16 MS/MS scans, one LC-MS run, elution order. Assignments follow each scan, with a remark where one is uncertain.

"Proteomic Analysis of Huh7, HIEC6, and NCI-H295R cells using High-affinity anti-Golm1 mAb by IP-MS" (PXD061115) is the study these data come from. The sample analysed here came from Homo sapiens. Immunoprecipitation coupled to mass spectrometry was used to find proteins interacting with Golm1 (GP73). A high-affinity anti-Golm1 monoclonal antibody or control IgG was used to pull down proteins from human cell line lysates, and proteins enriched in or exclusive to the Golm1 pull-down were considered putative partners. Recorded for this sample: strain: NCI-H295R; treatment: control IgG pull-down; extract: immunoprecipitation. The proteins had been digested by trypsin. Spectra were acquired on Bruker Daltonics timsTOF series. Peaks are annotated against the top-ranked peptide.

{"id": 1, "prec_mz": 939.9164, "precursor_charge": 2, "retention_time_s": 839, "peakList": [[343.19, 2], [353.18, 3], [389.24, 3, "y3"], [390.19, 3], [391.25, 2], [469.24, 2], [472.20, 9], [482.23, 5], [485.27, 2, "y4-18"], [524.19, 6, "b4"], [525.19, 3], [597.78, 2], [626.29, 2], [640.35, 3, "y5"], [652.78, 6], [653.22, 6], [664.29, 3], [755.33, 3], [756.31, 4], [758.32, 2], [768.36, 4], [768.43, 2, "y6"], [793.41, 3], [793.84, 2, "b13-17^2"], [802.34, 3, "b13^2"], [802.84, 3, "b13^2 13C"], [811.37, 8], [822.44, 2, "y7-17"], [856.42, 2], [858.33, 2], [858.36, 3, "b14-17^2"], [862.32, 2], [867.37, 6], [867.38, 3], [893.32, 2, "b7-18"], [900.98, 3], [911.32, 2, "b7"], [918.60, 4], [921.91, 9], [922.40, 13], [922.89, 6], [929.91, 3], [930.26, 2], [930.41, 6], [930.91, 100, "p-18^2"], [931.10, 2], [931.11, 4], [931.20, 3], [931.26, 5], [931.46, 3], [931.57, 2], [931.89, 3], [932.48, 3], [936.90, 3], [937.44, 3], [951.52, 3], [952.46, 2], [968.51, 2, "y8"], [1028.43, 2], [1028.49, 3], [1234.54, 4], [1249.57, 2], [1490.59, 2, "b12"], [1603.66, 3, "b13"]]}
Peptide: EQLEEEEEAKHNLEK with an aluminium ion in place of three protons (+23.958 Da); the site is not settled - 40% / anything else - 60%

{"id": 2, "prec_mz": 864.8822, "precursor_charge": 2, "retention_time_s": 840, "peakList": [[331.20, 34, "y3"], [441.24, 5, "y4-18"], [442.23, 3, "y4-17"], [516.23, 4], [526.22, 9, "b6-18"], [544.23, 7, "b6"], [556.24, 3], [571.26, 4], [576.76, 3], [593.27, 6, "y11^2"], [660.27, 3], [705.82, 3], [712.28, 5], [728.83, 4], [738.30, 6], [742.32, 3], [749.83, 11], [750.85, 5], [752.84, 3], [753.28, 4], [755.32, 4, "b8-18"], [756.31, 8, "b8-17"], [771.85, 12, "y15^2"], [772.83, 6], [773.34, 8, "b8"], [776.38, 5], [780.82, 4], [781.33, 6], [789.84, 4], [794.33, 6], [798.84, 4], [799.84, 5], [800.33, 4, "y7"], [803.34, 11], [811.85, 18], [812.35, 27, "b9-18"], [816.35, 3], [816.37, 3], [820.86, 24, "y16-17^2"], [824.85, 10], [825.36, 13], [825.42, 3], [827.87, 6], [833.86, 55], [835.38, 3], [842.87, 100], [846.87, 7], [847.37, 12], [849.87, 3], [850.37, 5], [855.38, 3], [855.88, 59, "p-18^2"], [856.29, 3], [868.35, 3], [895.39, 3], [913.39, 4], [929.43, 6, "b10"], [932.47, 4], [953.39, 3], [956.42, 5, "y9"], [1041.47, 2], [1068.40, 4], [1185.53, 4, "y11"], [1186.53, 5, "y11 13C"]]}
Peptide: ADGNSVTQGVDTTQPSK, carrying an aluminium ion in place of three protons (+23.958 Da) at an undetermined site - 40% / anything else - 60%

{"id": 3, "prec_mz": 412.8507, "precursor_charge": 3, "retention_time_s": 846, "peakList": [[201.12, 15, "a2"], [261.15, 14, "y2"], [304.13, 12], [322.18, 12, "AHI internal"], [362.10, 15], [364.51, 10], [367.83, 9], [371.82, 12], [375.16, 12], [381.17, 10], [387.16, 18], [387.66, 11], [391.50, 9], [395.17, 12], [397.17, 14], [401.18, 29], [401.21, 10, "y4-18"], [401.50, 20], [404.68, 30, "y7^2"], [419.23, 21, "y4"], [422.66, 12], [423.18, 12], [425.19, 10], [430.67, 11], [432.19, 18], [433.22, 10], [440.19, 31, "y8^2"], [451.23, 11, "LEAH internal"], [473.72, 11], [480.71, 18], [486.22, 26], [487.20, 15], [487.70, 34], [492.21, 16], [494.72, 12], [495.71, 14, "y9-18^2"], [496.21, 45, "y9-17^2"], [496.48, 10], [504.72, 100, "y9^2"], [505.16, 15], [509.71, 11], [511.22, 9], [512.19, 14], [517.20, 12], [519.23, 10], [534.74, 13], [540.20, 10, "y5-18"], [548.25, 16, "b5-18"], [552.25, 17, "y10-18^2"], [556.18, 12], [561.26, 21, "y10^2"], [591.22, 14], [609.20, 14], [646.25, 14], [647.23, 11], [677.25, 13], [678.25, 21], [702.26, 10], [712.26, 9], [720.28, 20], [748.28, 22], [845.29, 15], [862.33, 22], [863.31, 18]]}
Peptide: DLEAHIDSANK plus an aluminium ion in place of three protons (+23.958 Da), site not determined - 90%
Protein: Myosin-9 (MYH9, P35579)

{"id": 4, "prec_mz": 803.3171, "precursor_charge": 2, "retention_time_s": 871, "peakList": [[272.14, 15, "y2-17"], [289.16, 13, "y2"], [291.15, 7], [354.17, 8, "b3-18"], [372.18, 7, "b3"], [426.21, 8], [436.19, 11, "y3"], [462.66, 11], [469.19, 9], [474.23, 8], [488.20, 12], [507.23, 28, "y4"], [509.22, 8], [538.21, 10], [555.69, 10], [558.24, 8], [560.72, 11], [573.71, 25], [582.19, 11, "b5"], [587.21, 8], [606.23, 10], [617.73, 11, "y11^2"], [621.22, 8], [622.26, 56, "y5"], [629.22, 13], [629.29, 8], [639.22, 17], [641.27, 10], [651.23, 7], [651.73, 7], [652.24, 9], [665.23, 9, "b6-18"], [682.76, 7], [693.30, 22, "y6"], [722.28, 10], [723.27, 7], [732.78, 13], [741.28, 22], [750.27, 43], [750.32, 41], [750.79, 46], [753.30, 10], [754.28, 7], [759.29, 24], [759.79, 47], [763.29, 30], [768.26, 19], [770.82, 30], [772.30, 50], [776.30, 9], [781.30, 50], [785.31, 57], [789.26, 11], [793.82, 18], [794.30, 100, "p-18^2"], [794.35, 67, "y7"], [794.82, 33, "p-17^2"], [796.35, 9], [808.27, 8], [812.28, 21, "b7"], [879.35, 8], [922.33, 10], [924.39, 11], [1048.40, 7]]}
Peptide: ELEDATETADAM(+15.99)NR + an aluminium ion in place of three protons (+23.958 Da) (site open) - 90%
Protein: Myosin-9 (MYH9, P35579)

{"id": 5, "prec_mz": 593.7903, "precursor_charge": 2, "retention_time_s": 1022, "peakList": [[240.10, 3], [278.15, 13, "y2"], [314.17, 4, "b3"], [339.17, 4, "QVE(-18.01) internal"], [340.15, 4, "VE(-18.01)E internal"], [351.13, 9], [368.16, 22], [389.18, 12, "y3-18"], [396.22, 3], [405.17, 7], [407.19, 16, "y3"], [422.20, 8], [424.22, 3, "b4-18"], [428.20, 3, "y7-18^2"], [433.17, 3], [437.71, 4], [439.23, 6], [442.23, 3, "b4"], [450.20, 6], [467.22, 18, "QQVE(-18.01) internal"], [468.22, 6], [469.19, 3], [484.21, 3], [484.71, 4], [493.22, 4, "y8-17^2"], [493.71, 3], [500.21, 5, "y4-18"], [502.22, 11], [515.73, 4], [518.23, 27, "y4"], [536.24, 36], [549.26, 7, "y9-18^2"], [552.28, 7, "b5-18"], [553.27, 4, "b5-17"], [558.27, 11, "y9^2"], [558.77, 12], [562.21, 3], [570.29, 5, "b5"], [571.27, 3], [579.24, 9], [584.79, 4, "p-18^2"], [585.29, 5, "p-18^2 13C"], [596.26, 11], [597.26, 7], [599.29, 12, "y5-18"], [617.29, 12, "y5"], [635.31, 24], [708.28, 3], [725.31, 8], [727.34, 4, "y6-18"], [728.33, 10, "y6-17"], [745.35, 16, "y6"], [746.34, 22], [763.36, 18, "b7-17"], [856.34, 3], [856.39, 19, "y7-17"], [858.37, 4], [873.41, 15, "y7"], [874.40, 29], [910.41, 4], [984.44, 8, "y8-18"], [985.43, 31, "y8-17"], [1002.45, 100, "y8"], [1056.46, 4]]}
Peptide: ALEQQVE(-18.01)EMK - 75% / ALEQQVEE(-18.01)MK - 15%
Protein: Myosin-9 (MYH9, P35579)

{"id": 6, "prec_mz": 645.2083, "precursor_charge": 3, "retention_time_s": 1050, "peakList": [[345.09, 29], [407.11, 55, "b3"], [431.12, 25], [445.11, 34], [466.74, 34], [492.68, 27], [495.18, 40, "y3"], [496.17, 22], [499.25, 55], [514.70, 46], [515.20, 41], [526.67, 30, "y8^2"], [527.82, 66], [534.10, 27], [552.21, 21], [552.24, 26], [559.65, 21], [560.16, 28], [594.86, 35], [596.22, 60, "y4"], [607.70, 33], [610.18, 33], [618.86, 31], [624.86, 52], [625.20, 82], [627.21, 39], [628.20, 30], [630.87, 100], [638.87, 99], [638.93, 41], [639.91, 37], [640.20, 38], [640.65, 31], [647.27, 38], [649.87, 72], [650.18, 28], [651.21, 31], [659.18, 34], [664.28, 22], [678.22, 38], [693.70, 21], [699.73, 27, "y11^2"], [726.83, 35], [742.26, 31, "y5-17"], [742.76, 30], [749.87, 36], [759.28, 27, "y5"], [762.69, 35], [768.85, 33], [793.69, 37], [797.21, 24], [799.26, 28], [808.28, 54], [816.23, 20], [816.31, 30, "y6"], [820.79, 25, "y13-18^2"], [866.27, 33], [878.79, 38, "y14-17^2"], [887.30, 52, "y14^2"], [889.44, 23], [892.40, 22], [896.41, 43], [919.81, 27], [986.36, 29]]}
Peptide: C(+57.02)DMEVSC(+57.02)PDGYTC(+57.02)C(+57.02)R and an aluminium ion in place of three protons (+23.958 Da), position not fixed by the fragments - 90%
Protein: Progranulin (GRN, P28799)

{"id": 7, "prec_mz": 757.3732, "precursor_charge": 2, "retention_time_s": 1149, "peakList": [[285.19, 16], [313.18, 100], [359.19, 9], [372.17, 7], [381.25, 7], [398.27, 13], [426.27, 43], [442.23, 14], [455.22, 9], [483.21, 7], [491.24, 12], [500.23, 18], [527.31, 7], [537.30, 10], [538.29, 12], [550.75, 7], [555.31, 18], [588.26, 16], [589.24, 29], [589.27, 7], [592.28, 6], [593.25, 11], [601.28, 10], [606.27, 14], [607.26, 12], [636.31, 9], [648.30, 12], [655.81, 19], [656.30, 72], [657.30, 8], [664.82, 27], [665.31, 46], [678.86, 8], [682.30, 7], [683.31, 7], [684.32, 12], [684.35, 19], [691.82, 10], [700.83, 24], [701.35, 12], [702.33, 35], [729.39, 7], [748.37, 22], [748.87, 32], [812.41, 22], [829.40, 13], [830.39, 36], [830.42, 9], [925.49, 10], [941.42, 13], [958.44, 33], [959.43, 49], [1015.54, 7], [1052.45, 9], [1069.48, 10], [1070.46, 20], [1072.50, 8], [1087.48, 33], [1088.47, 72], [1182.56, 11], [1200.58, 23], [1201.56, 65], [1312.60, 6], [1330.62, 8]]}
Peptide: no reliable match

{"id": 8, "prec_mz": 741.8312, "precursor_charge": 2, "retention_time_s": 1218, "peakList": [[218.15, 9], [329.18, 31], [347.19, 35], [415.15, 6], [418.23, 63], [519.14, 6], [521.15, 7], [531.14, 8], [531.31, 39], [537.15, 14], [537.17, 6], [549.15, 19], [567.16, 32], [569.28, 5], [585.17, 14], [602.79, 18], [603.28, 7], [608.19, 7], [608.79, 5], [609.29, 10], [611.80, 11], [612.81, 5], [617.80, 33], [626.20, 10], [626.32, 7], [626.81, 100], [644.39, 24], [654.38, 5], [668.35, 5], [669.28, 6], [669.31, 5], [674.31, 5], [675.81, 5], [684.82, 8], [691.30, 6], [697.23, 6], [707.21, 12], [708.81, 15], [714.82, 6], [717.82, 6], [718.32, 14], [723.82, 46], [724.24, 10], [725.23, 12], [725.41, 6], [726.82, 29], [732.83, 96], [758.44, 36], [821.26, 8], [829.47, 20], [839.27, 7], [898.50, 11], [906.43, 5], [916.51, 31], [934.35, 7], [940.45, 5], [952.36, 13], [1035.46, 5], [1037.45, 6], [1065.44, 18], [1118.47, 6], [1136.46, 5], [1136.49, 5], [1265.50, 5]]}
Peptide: unassigned

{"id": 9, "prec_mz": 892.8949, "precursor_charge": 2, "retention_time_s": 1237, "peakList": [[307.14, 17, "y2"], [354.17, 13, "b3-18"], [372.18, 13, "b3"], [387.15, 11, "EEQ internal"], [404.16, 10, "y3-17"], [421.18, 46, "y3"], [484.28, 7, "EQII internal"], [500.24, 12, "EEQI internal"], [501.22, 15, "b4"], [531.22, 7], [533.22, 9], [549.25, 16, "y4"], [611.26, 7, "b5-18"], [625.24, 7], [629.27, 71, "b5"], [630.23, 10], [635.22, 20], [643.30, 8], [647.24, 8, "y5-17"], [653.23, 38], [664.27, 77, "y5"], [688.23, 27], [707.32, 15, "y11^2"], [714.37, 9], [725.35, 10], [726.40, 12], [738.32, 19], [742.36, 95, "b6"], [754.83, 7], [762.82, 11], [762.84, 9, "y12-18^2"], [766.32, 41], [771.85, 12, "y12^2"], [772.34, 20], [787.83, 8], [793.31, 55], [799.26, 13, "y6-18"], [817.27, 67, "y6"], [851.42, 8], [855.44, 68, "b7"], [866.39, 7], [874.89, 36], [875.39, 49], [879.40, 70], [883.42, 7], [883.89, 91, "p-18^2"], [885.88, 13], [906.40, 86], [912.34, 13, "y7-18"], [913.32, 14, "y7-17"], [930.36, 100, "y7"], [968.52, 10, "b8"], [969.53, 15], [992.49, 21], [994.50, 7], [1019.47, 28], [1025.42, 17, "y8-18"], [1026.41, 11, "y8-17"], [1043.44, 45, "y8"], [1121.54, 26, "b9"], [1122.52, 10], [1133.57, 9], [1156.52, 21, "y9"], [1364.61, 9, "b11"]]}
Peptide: LEEEQIILEDQNC(+57.02)K plus an aluminium ion in place of three protons (+23.958 Da), site not determined - 90%
Protein: Myosin-9 (MYH9, P35579)

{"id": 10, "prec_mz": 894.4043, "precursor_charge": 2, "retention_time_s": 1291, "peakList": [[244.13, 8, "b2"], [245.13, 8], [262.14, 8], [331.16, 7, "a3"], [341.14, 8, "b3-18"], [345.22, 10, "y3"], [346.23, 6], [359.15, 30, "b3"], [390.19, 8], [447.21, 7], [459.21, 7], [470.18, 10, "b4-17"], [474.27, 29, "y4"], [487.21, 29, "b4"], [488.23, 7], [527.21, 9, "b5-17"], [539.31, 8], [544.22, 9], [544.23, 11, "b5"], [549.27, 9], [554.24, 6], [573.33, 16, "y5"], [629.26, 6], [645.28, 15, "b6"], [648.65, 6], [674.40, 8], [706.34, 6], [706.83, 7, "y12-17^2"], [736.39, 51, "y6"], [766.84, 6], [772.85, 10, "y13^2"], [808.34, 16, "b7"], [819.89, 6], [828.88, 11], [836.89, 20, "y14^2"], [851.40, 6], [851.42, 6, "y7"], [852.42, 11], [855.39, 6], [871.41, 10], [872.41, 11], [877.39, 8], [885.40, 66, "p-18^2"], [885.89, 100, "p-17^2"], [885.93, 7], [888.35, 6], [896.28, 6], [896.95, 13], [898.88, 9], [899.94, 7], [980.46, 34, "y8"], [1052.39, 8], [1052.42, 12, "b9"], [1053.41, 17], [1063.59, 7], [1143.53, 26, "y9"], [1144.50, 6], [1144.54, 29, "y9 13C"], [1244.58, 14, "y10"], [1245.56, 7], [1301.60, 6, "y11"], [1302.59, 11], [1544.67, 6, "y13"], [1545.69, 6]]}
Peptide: N(+0.98)KDQGTYEDYVEGLR - 99%
Elemental formula: C76H114N20O30; Protein: Myosin light polypeptide 6 (MYL6, P60660)

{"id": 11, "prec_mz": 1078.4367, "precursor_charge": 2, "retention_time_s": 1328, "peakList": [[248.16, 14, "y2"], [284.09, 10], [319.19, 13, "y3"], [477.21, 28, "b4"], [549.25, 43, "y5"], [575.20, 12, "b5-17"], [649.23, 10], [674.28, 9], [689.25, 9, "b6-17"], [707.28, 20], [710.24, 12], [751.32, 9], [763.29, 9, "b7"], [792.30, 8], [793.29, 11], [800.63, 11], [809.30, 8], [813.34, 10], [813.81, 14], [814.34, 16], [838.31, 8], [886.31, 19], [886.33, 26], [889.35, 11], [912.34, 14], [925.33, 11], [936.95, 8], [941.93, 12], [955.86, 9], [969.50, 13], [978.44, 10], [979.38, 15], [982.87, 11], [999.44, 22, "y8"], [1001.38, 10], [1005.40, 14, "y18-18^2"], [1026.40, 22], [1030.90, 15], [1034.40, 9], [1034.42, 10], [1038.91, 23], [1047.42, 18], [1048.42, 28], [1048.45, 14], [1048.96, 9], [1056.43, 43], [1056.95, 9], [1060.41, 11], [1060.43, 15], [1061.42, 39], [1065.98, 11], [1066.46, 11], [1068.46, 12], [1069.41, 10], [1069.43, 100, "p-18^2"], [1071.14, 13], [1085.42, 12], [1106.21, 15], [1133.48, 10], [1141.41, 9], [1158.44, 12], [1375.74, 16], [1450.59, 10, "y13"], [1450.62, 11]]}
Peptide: QYANDNGVDGVWTYDDATK with an aluminium ion in place of three protons (+23.958 Da); the site is not settled - 40% / anything else - 60%

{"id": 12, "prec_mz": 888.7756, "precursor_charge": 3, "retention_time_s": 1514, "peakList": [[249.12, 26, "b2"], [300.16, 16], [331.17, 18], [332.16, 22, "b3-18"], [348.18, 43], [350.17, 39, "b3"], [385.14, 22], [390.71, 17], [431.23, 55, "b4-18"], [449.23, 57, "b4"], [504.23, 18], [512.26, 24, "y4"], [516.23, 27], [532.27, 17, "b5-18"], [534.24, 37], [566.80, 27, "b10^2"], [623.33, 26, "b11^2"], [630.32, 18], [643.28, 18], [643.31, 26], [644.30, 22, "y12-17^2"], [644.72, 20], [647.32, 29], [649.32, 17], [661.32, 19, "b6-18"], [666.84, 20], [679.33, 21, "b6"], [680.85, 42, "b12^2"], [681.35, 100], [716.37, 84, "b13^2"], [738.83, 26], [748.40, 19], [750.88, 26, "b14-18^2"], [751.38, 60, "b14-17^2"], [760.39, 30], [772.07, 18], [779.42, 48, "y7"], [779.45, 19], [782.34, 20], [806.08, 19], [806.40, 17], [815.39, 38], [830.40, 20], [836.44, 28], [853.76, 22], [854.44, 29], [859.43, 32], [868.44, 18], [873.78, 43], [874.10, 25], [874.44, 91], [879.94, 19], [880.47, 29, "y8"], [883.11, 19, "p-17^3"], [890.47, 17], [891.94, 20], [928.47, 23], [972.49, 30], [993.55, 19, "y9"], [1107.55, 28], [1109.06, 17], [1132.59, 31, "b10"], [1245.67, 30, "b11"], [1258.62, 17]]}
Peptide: TFTVTEKPEVIDASELTPAVTTYK and an aluminium ion in place of three protons (+23.958 Da), position not fixed by the fragments - 90%
Protein: Immunoglobulin G-binding protein G (spg, P06654)

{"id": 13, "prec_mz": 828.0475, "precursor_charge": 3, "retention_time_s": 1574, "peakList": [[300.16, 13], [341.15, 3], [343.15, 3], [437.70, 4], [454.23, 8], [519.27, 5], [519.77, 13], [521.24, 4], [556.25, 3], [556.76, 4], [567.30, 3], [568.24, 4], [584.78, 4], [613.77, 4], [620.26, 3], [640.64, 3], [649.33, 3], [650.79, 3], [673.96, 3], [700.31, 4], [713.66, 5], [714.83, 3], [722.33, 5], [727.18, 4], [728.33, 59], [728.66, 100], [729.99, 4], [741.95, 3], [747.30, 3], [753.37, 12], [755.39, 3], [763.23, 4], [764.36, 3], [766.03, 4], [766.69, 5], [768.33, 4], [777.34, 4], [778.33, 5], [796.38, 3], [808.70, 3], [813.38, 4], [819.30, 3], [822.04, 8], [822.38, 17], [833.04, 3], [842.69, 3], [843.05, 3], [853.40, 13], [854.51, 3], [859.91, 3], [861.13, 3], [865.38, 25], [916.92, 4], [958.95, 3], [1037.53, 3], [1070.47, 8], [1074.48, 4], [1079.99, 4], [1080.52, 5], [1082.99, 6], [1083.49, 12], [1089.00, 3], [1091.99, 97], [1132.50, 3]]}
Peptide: unknown

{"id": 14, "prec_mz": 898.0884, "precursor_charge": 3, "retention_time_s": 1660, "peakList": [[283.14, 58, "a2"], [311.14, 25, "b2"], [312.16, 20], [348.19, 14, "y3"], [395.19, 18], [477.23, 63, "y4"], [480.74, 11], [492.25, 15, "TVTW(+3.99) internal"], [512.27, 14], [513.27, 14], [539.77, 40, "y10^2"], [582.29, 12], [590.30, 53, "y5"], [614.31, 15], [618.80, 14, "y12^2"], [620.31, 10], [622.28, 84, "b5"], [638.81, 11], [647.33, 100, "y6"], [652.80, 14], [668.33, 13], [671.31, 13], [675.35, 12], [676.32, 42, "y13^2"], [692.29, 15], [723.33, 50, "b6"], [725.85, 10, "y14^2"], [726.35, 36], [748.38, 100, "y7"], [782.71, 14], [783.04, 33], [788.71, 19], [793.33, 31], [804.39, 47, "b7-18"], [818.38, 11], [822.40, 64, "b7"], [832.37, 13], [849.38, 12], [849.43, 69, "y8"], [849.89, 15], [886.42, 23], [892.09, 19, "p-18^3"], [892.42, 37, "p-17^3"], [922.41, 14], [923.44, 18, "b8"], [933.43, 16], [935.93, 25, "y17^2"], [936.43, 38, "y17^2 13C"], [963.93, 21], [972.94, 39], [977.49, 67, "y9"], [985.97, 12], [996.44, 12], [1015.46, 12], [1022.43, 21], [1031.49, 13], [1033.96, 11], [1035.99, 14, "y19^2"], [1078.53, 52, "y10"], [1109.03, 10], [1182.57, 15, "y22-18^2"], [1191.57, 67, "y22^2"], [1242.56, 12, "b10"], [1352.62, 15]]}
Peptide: YFPDVTVTW(+3.99)EVDGTTQTTGIENSK - 85% / anything else - 15%
Elemental formula: C118H178N28O44

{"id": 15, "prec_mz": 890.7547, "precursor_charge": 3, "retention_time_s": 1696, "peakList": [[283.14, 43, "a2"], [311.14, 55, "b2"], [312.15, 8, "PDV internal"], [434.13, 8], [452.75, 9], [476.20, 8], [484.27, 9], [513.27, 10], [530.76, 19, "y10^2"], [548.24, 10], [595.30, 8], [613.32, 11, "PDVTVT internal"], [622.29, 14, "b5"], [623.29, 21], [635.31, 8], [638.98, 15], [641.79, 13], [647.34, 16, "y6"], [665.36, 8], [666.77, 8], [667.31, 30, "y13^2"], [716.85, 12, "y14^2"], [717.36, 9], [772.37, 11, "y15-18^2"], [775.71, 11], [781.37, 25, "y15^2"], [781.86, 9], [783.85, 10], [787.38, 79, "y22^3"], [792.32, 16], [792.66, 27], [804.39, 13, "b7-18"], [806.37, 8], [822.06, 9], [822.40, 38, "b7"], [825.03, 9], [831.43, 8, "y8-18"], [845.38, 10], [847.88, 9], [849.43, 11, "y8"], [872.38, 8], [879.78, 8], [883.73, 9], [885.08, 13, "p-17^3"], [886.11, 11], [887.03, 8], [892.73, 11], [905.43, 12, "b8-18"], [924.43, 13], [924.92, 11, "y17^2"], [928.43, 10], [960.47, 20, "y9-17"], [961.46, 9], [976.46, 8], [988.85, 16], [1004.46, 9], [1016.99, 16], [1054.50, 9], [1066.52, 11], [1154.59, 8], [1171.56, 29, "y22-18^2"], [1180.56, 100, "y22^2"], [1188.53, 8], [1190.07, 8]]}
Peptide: YFPDVTVTWEVDGTT(-18.01)QTTGIENSK - 15% / YFPDVTVTWEVD(-18.01)GTTQTTGIENSK - 10% / YFPDVTVTWEVDGT(-18.01)TQTTGIENSK - 10% / anything else - 65%

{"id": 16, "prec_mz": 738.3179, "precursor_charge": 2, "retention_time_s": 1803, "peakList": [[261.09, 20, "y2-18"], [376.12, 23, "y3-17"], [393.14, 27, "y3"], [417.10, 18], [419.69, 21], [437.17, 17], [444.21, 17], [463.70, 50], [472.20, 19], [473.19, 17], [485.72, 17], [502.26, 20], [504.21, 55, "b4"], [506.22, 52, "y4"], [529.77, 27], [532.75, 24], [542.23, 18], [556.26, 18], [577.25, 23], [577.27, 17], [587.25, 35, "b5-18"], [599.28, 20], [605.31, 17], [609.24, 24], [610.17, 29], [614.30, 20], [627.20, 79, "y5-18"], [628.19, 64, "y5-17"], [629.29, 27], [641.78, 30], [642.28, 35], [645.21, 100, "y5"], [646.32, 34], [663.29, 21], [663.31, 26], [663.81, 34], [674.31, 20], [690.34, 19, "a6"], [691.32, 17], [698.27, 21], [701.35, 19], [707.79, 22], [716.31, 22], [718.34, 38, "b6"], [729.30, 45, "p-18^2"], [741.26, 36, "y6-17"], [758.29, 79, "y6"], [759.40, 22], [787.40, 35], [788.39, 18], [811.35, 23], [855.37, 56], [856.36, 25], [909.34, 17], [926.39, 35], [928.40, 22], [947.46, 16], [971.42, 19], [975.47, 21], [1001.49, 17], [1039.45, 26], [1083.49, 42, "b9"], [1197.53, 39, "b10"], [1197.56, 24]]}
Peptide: M(+15.99)LDQTLLDLNEM with an aluminium ion in place of three protons (+23.958 Da); the site is not settled - 90%
Protein: Isoform 2 of Tropomyosin alpha-3 chain (TPM3, P06753-2)